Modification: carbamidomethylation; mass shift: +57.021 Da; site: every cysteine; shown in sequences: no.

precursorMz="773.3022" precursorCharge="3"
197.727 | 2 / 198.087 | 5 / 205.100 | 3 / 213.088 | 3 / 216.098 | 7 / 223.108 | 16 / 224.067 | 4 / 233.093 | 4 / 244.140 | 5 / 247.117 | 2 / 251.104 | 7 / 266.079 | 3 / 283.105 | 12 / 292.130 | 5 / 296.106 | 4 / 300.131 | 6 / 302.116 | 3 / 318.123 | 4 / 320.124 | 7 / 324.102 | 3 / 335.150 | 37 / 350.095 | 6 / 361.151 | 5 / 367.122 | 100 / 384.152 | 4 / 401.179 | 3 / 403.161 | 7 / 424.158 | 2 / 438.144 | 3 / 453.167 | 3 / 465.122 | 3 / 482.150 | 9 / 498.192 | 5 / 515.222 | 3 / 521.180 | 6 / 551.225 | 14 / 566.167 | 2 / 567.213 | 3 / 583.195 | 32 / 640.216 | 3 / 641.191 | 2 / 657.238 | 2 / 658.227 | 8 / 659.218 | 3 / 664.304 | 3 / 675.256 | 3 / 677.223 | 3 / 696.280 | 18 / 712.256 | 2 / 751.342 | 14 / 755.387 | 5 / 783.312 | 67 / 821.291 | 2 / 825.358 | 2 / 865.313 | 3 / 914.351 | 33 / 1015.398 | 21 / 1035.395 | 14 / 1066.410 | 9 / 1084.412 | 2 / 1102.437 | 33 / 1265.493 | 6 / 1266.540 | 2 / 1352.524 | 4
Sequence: NGQTNCYQSYSTM(diox)SITDCR
Chance of being right: 90%
Formula: C90H140N28O38S3 | Theoretical neutral mass: 2316.9045 Da | Error: -8.5 ppm | Backbone bonds with an ion: 8 of 18 | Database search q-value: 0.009 | Stretches of unproven order: N1-Q3, Y7-M13, T16-D17, C18-R19
Peak annotations:
283.105: b3-NH3
300.131: b3
318.123: y2-NH3
335.150: y2
384.152: b4-NH3
401.179: b4
438.144: internal NCY
498.192: b5-NH3
515.222: b5
551.225: y4
657.238: b6-H2O
658.227: b6-NH3
664.304: y5
675.256: b6
751.342: y6
821.291: b7-NH3
1035.395: b9-H2O

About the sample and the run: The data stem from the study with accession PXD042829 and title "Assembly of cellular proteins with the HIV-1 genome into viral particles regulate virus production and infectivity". The biological source of the sample is Homo sapiens. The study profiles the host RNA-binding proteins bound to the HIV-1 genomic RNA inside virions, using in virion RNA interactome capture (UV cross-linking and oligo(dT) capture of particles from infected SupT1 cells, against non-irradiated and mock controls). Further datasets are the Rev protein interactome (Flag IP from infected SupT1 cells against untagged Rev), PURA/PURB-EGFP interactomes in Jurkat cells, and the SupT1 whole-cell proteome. The sample: strain: SupT1; material: virion RNA interactome capture eluate (oligo(dT) capture of purified viral particles). The digesting enzyme was trypsin. Acquired on Q Exactive. Processing: isotope clusters collapsed and converted to charge 1; other peaks left as measured.